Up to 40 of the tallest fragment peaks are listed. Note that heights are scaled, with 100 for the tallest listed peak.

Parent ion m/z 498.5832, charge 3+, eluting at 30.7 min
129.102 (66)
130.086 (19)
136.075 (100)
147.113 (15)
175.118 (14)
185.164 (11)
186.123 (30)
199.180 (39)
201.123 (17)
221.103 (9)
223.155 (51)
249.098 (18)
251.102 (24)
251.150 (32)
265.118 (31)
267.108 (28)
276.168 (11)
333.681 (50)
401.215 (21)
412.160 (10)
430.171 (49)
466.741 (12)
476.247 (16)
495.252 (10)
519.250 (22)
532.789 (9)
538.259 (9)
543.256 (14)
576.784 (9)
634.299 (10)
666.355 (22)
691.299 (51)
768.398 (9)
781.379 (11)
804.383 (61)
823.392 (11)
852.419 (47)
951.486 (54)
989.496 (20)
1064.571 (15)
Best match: YEHIVADDRFTK [99%]
PTMs: none | Theoretical neutral mass: 1492.7310 Da | Share of listed intensity explained: 65% | Bonds covered: 8 of 11 | From protein: Lanosterol synthase (LSS, P48449) | Residues: 320-331 | Observed mass: 1492.728 Da | Order not shown by the fragments: Y1-E2, R9-T11
Fragment matches: y1-H2O at 129.102, y1-NH3 at 130.086, imm. Y at 136.075, y1 at 147.113, internal HI-CO at 223.155, internal EH-H2O at 249.098, internal HI at 251.150, a2 at 265.118, internal EH at 267.108, y4^2 at 276.168, y5^2 at 333.681, y10^3 at 401.215, b3-H2O at 412.160, b3 at 430.171, y8^2 at 476.247, y9^2 at 532.789, b4 at 543.256, y5 at 666.355, y6 at 781.379, y7 at 852.419, y8 at 951.486, y9 at 1064.571

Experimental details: Source species: Homo sapiens. The sample: clinical group: histologically normal; time: fetal; material: testis; extract: basic reversed-phase peptide fractionation; method: basic reversed-phase fractionation, LTQ Orbitrap Elite; fraction: 07. Fragmentation type: HCD.